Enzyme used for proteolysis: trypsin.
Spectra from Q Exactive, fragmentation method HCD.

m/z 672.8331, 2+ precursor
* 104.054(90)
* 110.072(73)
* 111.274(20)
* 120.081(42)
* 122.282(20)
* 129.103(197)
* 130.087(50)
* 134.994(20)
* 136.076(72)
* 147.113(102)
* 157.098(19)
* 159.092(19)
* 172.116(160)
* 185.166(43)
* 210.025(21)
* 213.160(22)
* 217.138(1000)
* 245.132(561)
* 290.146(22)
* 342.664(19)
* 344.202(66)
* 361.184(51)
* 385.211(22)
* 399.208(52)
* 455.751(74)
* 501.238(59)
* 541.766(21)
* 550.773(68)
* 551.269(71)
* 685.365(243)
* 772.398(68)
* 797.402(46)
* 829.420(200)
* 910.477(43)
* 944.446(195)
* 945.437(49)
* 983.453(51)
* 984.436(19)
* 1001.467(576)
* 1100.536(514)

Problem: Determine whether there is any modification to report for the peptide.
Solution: Yes. To be listed: deamidation on N5.

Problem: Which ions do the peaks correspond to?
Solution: 290.146 -> y2 +RD, 361.184 -> y3 +A, 685.365 -> y6 +PNL, 772.398 -> y7 +S, 829.420 -> y8 +G, 944.446 -> y9 +N[Deamidated], 1001.467 -> y10 +G, 501.238 -> y10++, 1100.536 -> y11 +V, 550.773 -> y11++, 245.132 -> b2 +MI, 344.202 -> b3 +V, 983.453 -> y10-H2O, 984.436 -> y10-NH3, 541.766 -> y11-H2O++, 217.138 -> a2, 129.103 -> VG-CO internal, 157.098 -> VG internal, 185.166 -> IV-CO internal, 213.160 -> IV internal, 385.211 -> IVGN[Deamidated] internal, 104.054 -> immonium M

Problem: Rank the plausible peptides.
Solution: MIVGN[Deamidated]GSPNLARD [confident]

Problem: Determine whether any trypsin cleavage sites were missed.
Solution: 1 left uncut: after R12.

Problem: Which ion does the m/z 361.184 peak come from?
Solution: The annotation at m/z 361.184 is y3, which stands for the last 3 residues (ARD), charge 1+.

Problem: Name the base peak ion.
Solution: What appears at m/z 217.138 is a2, namely the first 2 residues (MI), charge 1+, minus CO.